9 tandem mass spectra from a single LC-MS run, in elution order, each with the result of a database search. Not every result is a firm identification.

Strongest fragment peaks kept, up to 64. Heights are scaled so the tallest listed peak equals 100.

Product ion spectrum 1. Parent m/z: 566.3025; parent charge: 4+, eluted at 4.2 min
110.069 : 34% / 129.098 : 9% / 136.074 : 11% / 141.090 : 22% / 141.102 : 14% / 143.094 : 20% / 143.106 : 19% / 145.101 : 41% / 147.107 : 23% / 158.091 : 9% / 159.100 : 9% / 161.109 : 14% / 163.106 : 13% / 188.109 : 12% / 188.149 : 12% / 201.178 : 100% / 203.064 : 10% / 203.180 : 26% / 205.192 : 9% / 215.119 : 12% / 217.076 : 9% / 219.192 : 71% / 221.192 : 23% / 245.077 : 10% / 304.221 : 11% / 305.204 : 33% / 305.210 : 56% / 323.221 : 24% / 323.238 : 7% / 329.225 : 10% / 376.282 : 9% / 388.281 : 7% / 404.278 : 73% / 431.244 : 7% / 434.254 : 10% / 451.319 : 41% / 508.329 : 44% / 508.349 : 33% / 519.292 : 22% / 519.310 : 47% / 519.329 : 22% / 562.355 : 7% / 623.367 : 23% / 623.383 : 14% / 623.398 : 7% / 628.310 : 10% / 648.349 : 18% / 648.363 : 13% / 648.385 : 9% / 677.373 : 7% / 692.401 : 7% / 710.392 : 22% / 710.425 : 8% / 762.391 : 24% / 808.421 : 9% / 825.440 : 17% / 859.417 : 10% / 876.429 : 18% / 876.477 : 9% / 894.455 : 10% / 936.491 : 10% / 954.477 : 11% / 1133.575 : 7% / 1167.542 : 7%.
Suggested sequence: [iTRAQ8plex]-VDENNK[iTRAQ8plex]EN[Deamidated]SN[Deamidated]GK[iTRAQ8plex]
Estimated confidence: probable, 90%
Alternative assignments: [iTRAQ8plex]-VDENNK[iTRAQ8plex]ENSN[Deamidated]GK[iTRAQ8plex] at M+1 (outside chance, 10%)
Either deamidation, or the instrument picked a heavier isotope.
Peak annotations (best match): 451.319 [y1], 508.349 [y2], 623.367 [y3], 710.392 [y4], 825.440 [y5], 954.477 [y6], 404.278 [b1], 519.310 [b2], 648.349 [b3], 762.391 [b4], 876.429 [b5], 692.401 [y4-H2O], 859.417 [b5-NH3], 376.282 [a1], 677.373 [internal K[iTRAQ8plex]EN[Deamidated]]

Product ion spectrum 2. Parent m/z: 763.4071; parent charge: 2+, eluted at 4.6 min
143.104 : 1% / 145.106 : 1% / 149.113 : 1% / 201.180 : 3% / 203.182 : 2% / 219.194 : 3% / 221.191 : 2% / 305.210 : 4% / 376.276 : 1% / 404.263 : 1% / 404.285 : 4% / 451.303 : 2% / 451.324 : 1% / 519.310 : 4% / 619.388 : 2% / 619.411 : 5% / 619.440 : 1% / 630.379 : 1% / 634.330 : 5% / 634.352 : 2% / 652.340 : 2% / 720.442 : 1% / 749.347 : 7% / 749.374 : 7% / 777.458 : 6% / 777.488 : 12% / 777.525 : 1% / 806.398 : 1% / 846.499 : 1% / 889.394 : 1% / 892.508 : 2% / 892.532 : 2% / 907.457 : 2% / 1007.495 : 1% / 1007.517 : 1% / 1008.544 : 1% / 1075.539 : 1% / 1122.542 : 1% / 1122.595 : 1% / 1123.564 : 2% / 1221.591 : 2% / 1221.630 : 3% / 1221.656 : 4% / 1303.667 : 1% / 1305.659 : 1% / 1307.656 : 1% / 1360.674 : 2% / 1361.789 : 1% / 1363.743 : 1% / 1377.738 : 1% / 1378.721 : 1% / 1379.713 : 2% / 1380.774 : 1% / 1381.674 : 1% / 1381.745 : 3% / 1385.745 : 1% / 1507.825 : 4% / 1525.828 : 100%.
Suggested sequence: [iTRAQ8plex]-VDDN[Deamidated]GTPAK[iTRAQ8plex]
Estimated confidence: secure, 99%
Peak annotations: 451.324 [y1], 619.411 [y3], 720.442 [y4], 777.488 [y5], 892.508 [y6], 1007.517 [y7], 1122.542 [y8], 404.285 [b1], 519.310 [b2], 634.330 [b3], 749.374 [b4], 806.398 [b5], 1075.539 [b8]

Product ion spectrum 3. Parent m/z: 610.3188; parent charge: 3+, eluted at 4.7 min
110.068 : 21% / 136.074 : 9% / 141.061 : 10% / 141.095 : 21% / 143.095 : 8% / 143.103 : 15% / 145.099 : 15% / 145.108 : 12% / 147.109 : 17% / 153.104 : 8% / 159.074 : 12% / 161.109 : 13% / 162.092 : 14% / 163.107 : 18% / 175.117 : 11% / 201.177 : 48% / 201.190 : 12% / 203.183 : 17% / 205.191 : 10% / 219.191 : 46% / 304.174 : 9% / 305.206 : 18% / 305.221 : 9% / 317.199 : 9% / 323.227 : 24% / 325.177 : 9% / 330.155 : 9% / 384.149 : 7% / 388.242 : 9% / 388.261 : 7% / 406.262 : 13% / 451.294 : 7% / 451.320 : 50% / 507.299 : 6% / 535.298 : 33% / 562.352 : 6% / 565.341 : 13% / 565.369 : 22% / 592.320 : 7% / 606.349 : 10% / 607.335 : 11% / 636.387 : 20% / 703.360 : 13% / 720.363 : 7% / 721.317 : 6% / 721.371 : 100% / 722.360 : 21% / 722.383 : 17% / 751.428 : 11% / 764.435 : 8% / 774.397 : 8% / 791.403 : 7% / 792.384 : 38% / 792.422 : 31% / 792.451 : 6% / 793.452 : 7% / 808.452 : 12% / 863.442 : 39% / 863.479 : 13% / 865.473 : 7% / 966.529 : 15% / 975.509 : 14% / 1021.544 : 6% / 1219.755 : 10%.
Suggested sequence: [iTRAQ8plex]-TEADAATGGN[Deamidated]ANK[iTRAQ8plex]
Estimated confidence: probable, 85%
Alternative assignments: [iTRAQ8plex]-TEADAATGGNAN[Deamidated]K[iTRAQ8plex] (outside chance, 10%)
The peaks do not settle the modification site.
Peak annotations (best match): 451.320 [y1], 565.369 [y2], 751.428 [y4], 808.452 [y5], 865.473 [y6], 966.529 [y7], 406.262 [b1], 535.298 [b2], 606.349 [b3], 721.371 [b4], 863.442 [b6], 703.360 [b4-H2O], 774.397 [b5-H2O]

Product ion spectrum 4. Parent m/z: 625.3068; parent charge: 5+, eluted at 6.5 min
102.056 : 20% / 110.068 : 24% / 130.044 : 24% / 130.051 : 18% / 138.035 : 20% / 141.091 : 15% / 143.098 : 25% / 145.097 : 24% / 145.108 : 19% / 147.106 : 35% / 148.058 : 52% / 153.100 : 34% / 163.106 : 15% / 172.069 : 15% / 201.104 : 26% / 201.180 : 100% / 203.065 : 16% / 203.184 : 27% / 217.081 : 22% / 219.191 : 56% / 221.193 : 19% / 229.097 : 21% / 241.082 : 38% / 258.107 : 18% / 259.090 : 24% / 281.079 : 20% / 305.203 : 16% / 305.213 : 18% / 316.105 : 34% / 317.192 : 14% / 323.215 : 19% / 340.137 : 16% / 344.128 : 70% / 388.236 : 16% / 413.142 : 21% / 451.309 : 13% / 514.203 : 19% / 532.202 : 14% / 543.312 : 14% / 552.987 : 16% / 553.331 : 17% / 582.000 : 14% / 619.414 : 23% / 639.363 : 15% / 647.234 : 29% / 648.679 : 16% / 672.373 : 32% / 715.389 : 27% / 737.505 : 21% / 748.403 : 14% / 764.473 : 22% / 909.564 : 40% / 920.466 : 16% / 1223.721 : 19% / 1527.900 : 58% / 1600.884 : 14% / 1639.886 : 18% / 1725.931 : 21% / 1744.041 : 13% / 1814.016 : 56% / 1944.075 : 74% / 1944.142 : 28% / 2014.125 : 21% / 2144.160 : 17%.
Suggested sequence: [iTRAQ8plex]-K[iTRAQ8plex]GDK[iTRAQ8plex]ADESAEAEPMDSTN[Deamidated]GQE
Estimated confidence: uncertain, 50%
Alternative assignments: [iTRAQ8plex]-K[iTRAQ8plex]GDK[iTRAQ8plex]ADESAEAEPMDSTNGQE at M+1 (outside chance, 30%)
Either deamidation, or the instrument picked a heavier isotope.
Peak annotations (best match): 148.058 [y1], 737.505 [b1], 909.564 [b3], 1527.900 [b6], 764.473 [b6++], 552.987 [b7+++], 582.000 [b8+++], 1944.075 [b10], 672.373 [b11+++], 2144.160 [b12], 715.389 [b12+++], 130.051 [y1-H2O], 258.107 [y2-H2O], 259.090 [y2-NH3], 344.128 [internal PMD], 532.202 [internal PMDST], 647.234 [internal PMDSTN[Deamidated]], 102.056 [imm(E)]

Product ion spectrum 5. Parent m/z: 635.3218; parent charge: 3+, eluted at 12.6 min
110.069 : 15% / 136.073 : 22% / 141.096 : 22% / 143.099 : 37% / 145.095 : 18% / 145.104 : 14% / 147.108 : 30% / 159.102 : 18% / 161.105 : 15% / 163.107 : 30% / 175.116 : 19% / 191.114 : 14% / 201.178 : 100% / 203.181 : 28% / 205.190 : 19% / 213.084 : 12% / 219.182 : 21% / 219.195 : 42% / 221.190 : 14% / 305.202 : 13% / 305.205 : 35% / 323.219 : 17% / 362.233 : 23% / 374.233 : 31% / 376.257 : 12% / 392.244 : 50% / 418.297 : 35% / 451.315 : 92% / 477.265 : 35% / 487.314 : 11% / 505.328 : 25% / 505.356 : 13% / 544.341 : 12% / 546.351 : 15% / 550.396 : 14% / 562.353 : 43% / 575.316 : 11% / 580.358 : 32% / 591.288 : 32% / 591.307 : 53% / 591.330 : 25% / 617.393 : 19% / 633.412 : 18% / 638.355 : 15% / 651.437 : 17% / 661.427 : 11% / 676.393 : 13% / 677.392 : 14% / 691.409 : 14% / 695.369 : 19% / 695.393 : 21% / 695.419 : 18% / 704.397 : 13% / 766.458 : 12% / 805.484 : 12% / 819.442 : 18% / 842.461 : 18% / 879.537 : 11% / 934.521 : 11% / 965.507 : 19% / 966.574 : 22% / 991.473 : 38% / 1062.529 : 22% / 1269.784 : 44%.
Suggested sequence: [iTRAQ8plex]-GDNIN[Deamidated]GDAFDEK[iTRAQ8plex]
Estimated confidence: probable, 90%
Peak annotations: 451.315 [y1], 580.358 [y2], 695.393 [y3], 842.461 [y4], 362.233 [b1], 477.265 [b2], 591.307 [b3], 704.397 [b4], 991.473 [b7], 562.353 [y2-H2O], 677.392 [y3-H2O], 676.393 [a4]

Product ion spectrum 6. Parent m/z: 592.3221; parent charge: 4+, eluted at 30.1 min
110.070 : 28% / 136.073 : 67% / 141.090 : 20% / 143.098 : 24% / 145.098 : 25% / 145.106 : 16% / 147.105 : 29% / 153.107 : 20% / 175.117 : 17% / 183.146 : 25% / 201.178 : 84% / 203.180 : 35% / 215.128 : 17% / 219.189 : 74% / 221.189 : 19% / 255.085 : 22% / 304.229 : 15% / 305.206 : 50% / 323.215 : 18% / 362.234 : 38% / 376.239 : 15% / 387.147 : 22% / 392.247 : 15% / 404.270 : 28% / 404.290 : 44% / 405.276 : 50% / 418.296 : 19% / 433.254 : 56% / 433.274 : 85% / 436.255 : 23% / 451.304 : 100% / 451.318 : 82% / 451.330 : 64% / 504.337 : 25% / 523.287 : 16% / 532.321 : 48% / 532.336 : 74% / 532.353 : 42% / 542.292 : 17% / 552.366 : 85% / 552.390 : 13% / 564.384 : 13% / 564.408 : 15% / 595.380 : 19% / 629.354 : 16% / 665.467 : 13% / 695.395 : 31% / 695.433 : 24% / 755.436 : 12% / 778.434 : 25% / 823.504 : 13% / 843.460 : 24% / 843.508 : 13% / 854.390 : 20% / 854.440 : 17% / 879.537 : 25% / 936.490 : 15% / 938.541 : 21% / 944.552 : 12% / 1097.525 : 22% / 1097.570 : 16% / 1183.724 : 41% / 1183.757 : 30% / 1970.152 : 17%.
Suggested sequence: [iTRAQ8plex]-GAVYTFN[Deamidated]GVDVDGTITK[iTRAQ8plex]
Estimated confidence: uncertain, 50%
Alternative assignments: [iTRAQ8plex]-GAVYTFNGVDVDGTITK[iTRAQ8plex] at M+1 (uncertain, 40%)
Either deamidation, or the instrument picked a heavier isotope.
Peak annotations (best match): 451.318 [y1], 552.366 [y2], 823.504 [y5], 938.541 [y6], 362.234 [b1], 433.274 [b2], 532.336 [b3], 695.395 [b4], 778.434 [b5-H2O], 1097.570 [b8-H2O], 405.276 [a2], 504.337 [a3], 387.147 [internal N[Deamidated]GVD], 136.073 [imm(Y)]

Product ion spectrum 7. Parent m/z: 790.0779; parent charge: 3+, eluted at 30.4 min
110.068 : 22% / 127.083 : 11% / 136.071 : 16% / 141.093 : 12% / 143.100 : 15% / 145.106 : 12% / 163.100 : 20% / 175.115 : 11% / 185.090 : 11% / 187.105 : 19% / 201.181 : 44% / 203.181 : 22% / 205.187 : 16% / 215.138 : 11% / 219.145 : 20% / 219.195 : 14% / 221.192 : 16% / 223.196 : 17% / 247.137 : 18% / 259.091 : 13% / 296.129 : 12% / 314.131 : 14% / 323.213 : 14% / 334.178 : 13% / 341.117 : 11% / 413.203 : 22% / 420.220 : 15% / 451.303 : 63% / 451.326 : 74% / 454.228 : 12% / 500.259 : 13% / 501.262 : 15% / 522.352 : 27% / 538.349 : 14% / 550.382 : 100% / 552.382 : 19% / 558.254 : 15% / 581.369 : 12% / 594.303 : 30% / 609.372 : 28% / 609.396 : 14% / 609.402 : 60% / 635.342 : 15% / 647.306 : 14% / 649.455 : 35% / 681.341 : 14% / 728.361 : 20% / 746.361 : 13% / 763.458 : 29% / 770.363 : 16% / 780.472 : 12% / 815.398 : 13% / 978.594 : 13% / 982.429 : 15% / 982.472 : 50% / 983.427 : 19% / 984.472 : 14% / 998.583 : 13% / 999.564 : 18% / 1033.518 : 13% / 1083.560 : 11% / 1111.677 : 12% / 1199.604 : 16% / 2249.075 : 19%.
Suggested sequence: FVSPSEVSVETLDGGNTVVK[iTRAQ8plex]
Estimated confidence: probable, 90%
Peak annotations: 451.326 [y1], 550.382 [y2], 649.455 [y3], 978.594 [y7], 334.178 [b3], 647.306 [b6], 746.361 [b7], 500.259 [b5-H2O], 728.361 [b7-H2O], 815.398 [b8-H2O], 219.145 [a2], 413.203 [internal PSEV]

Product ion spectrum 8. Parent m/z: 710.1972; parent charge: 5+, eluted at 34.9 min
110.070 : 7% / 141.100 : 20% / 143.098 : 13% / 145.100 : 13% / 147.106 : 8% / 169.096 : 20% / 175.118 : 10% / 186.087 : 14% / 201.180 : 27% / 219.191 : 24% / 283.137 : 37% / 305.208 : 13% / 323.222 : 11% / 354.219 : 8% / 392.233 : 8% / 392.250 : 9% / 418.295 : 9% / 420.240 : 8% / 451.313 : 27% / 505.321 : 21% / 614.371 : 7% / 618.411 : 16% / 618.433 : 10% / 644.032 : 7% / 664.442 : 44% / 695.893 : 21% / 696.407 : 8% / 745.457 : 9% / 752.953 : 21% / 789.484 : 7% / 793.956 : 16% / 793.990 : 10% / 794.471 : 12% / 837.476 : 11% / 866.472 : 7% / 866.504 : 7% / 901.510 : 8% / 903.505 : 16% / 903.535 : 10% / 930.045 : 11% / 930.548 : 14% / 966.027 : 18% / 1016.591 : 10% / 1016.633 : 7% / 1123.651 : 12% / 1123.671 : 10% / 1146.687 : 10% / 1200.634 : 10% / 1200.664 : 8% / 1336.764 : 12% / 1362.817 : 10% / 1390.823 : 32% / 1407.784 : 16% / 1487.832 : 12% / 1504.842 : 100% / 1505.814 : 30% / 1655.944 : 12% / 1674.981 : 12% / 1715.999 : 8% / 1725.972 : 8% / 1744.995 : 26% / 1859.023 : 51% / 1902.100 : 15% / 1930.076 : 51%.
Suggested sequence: [iTRAQ8plex]-SLLATAERPFPVSANAIPANVSGLSN[Deamidated]GK[iTRAQ8plex]R
Estimated confidence: secure, 99%
Peak annotations: 175.118 [y1], 664.442 [y3], 866.504 [y5], 1123.651 [y8], 1336.764 [y10], 1407.784 [y11], 1504.842 [y12], 392.250 [b1], 505.321 [b2], 618.411 [b3], 1146.687 [b8], 1390.823 [b10], 695.893 [b10++], 1487.832 [b11], 793.956 [b12++], 837.476 [b13++], 1744.995 [b14], 1859.023 [b15], 1930.076 [b16], 1655.944 [b13-H2O], 169.096 [internal PA], 186.087 [internal AN]

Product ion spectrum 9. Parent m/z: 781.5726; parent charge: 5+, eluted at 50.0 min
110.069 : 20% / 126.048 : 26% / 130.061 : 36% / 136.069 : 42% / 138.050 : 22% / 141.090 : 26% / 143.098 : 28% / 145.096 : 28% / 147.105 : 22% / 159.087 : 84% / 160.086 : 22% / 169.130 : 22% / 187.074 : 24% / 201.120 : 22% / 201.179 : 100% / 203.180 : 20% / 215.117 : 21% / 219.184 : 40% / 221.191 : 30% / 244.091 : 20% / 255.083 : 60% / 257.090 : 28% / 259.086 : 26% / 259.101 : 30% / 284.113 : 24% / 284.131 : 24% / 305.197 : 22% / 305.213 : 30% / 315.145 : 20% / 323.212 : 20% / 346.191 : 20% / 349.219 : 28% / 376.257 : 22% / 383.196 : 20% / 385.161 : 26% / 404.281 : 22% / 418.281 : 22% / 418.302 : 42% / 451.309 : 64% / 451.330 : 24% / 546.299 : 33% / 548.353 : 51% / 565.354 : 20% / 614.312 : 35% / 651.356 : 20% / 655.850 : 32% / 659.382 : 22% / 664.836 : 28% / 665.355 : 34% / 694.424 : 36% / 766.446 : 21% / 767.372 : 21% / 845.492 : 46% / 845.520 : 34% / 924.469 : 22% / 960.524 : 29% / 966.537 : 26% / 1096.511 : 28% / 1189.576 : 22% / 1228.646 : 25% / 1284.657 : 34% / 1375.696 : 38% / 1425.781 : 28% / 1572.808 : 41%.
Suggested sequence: [iTRAQ8plex]-YRPSSAFNTPFWTTNSGNPVWNN[Deamidated]N[Deamidated]SVLTVGNR
Estimated confidence: uncertain, 55%
Alternative assignments: [iTRAQ8plex]-YRPSSAFNTPFWTTNSGNPVWN[Deamidated]NN[Deamidated]SVLTVGNR (outside chance, 15%)
The peaks do not settle the modification site.
Peak annotations (best match): 546.299 [y5], 659.382 [y6], 845.492 [y8], 960.524 [y9], 1189.576 [y11], 966.537 [b6], 664.836 [b9++], 1572.808 [b11], 655.850 [b9-H2O++], 305.213 [tag ion]

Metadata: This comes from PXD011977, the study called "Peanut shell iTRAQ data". Sample origin: Arachis hypogaea. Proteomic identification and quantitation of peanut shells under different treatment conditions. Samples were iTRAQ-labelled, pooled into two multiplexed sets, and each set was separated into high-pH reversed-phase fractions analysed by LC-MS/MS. Recorded for this sample: run type: fraction series; material: shell; extract: high-pH reversed-phase peptide fraction; itraq channels: mixed treatment conditions. The protease used was trypsin. MS used: TripleTOF 5600.